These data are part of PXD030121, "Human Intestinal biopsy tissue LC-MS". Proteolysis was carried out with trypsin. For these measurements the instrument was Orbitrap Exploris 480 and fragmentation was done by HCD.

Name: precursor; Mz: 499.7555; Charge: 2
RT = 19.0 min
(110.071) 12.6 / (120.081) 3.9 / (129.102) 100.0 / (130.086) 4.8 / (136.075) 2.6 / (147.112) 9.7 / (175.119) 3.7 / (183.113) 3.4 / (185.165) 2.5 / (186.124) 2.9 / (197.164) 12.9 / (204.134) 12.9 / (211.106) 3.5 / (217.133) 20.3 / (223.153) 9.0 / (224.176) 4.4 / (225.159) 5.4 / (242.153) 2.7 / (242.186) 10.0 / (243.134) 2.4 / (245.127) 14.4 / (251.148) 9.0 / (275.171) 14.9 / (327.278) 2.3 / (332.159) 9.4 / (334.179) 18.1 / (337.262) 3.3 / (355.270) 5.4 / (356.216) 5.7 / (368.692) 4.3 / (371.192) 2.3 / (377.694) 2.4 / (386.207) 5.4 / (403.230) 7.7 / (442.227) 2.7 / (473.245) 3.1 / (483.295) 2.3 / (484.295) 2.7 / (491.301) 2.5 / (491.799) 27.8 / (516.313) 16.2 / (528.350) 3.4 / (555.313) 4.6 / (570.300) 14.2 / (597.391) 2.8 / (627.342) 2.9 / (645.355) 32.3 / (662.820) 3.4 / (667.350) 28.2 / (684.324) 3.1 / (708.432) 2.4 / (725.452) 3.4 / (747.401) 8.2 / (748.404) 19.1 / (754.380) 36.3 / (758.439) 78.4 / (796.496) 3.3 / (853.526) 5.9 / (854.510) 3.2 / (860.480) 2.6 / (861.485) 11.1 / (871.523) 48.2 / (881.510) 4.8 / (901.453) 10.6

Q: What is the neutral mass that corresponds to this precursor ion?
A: Taking the proton mass 1.00728 off the m/z and then multiplying by 2 gives 997.496 Da.

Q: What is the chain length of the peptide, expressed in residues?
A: 10 residues in total.

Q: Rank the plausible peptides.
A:
* PFSPPSGPGR (firm)

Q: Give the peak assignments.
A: 120.081 (imm F), 175.119 (y1), 217.133 (a2), 245.127 (b2), 332.159 (b3), 334.179 (y7²⁺), 368.692 (y8-H2O²⁺), 377.694 (y8²⁺), 386.207 (y4), 442.227 (y9-H2O²⁺), 473.245 (y5), 570.300 (y6), 667.350 (y7), 754.380 (y8), 901.453 (y9)

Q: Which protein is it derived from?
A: WAS/WASL-interacting protein family member 1 (WIPF1, O43516), residues 140 to 149.